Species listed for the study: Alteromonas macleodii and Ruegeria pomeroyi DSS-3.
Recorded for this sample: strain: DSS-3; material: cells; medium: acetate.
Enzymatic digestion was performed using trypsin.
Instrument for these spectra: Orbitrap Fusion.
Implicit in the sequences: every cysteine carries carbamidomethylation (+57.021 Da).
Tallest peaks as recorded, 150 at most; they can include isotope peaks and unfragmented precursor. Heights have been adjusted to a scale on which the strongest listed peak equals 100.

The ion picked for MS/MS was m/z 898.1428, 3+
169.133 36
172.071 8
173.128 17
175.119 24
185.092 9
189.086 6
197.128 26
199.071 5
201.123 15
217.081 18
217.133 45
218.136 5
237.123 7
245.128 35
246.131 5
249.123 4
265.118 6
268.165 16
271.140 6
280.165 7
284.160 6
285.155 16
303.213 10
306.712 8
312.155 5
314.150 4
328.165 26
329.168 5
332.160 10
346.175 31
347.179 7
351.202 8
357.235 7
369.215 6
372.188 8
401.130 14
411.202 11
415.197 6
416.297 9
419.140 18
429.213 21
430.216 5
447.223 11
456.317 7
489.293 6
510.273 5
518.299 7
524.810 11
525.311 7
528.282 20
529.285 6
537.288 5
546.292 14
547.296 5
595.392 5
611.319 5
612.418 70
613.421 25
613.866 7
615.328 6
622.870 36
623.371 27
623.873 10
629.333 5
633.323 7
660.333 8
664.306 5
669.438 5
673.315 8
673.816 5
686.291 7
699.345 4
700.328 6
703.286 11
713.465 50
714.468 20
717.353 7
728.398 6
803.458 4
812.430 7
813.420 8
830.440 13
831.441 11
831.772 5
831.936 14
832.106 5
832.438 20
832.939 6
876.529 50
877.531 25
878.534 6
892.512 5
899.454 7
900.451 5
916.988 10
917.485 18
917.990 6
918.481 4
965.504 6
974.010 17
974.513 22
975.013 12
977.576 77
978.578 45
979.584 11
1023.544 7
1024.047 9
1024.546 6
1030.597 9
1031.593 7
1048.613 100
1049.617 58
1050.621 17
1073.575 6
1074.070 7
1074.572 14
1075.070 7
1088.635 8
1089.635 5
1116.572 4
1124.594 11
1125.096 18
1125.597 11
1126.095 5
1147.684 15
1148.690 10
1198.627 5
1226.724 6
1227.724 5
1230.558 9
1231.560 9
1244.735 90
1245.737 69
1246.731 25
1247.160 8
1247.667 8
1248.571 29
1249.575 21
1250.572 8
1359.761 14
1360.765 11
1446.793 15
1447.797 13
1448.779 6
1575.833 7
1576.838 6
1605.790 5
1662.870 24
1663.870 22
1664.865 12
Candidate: LSPFTTVNGISESDPVATYTPVIKR
Confidence: 99%
Molecular formula: C121H194N30O39; Bond coverage: 20 of 24; Protein match: NADH-dependent flavin oxidoreductase, Oye family (SPO2615, Q5LQ81); Species: Ruegeria pomeroyi; Precursor neutral mass: 2691.407 Da
Explained peaks: y1 +R 175.119 | y2 +K 303.213 | y3 +I 416.297 | y5 +PV 612.418 | y5++ 306.712 | y6 +T 713.465 | y6++ 357.235 | y7 +Y 876.529 | y8 +T 977.576 | y8++ 489.293 | y9 +A 1048.613 | y9++ 524.810 | y10 +V 1147.684 | y11 +P 1244.735 | y11++ 622.870 | y12 +D 1359.761 | y13 +S 1446.793 | y14 +E 1575.833 | y15 +S 1662.870 | y15++ 831.936 | y17++ +GI 916.988 | y18++ +N 974.010 | y19++ +V 1023.544 | y21++ +TT 1124.594 | y23+++ +PF 831.441 | b2 +LS 201.123 | b5 +PFT 546.292 | y5-NH3 595.392 | y9-H2O 1030.597 | y11-H2O 1226.724 | y11-H2O++ 613.866 | y18-NH3++ 965.504 | b3-H2O 280.165 | b5-H2O 528.282 | b6-H2O 629.333 | b7-H2O 728.398 | a2 173.128 | a5 518.299 | internal PV-CO 169.133 | internal NG 172.071 | internal SP 185.092 | internal SE-CO 189.086 | internal PV 197.128 | internal SE-H2O 199.071 | internal SE 217.081 | internal PF-CO 217.133 | internal TY-CO 237.123 | internal PF 245.128 | internal FT 249.123 | internal TY 265.118 | internal PVA 268.165 | internal VNG 271.140 | internal NGI 285.155 | internal DPV 312.155 | internal SPF-H2O 314.150 | internal PFT-H2O 328.165 | internal SPF 332.160 | internal PFT 346.175 | internal PVAT 369.215 | internal TVNG 372.188 | internal SESD 419.140 | internal PFTT 447.223 | internal PVATYT 633.323 | internal PFTTVN 660.333 | internal PF-CO M+1 218.136 | internal PF M+1 246.131 | internal PFT-H2O M+1 329.168 | internal PFT M+1 347.179 | y9++ M+1 525.311 | b5-H2O M+1 529.285 | b5 M+1 547.296 | y5 M+1 613.421 | y11++ M+1 623.371 | y11++ M+2 623.873 | y6 M+1 714.468 | y23+++ M+1 831.772 | y23+++ M+2 832.106 | y15++ M+1 832.438 | y15++ M+2 832.939 | y7 M+1 877.531 | y7 M+2 878.534 | y17++ M+1 917.485 | y17++ M+2 917.990 | y18++ M+1 974.513 | y18++ M+2 975.013 | y8 M+1 978.578 | y8 M+2 979.584 | y19++ M+1 1024.047 | y19++ M+2 1024.546 | y9-H2O M+1 1031.593 | y9 M+1 1049.617 | y9 M+2 1050.621 | y21++ M+1 1125.096 | y21++ M+2 1125.597 | y21++ M+3 1126.095 | y10 M+1 1148.690 | y11-H2O M+1 1227.724 | y11 M+1 1245.737 | y11 M+2 1246.731 | y12 M+1 1360.765 | y13 M+1 1447.797 | y14 M+1 1576.838 | y15 M+1 1663.870 | y15 M+2 1664.865